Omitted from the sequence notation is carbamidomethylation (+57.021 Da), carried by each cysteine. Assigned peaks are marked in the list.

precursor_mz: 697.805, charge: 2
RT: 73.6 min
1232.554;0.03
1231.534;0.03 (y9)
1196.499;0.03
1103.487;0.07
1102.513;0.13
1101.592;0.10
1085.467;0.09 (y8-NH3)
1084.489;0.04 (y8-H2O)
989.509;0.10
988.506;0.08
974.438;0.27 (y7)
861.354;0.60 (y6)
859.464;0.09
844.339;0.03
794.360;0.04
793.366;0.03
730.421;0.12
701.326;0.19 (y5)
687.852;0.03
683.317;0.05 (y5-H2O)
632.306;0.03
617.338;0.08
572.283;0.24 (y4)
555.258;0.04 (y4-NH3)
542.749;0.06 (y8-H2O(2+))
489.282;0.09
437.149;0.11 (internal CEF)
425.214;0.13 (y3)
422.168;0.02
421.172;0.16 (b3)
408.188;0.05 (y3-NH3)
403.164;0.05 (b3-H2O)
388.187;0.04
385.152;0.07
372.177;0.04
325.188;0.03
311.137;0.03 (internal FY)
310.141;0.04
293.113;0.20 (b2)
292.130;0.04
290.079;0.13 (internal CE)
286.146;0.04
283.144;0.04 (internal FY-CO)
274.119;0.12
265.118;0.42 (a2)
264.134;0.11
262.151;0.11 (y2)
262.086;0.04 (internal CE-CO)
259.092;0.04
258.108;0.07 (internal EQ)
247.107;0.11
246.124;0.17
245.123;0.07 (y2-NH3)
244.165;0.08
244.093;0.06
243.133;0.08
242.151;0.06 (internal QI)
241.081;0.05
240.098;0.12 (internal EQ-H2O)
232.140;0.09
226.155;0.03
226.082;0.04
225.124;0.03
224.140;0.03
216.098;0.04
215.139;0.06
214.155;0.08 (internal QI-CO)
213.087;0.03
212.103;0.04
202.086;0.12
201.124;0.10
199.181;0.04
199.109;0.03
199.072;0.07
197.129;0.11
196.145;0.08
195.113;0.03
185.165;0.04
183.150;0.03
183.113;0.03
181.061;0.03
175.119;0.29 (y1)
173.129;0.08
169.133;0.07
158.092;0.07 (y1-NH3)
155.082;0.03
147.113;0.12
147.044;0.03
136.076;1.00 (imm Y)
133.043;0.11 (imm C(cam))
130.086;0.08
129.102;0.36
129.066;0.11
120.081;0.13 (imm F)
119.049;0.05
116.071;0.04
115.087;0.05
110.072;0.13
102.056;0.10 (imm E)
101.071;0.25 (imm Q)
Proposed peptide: YEQICEFYSR
Assignment confidence: almost certain
Calculated monoisotopic mass: 1393.5973 Da
Intensity explained: 55%
Backbone bonds with an ion: 9 of 9
Observed mass: 1393.595 Da

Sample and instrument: The analysed material came from Homo sapiens. Sample conditions: strain: primary human umbilical vein endothelial cells (HUVEC); material: cells; extract: nuclear protein fraction; treatment: untreated control; method: Q Exactive, data-dependent label-free. Protease for the digest: trypsin. Fragmentation type: HCD.